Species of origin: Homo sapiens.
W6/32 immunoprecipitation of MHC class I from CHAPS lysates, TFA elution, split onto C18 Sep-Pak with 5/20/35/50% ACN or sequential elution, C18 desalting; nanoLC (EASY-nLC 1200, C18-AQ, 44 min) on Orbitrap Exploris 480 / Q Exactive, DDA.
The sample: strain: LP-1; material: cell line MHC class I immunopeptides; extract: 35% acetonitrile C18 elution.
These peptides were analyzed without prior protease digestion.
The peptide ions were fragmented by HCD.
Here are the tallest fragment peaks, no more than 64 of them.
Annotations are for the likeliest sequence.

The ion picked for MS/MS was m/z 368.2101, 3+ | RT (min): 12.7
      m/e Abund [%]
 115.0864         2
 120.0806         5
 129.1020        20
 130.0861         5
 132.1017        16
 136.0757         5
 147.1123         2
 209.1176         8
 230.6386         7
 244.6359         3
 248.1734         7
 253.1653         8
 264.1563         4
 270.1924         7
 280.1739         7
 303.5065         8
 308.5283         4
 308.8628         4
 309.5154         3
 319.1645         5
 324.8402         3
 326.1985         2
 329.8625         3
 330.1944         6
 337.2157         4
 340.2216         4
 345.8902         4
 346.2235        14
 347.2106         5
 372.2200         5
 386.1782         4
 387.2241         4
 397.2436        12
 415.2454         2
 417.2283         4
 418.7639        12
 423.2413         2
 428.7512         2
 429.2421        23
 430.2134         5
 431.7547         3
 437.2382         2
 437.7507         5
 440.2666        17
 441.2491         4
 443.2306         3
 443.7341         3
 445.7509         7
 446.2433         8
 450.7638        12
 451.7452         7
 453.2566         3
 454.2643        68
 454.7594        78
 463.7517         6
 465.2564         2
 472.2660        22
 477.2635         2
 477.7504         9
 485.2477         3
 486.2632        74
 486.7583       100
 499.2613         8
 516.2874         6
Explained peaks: 132.1017 [y1], 516.2874 [y4], 270.1924 [b2], 417.2283 [b3], 209.1176 [b3²⁺], 244.6359 [b4²⁺], 372.2200 [b6²⁺], 429.2421 [b7²⁺], 486.2632 [b8²⁺], 499.2613 [y4-NH3], 486.7583 [y8-NH3²⁺], 253.1653 [b2-NH3], 477.7504 [b8-NH3²⁺]
Best candidate: LRM[Oxidation]AVRNNL (0.99)
Modified residues: oxidation on M3; Intensity explained: 38%; Cleavages seen: 7 of 8; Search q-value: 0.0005; Taxon: Homo sapiens; Observed mass: 1101.608 Da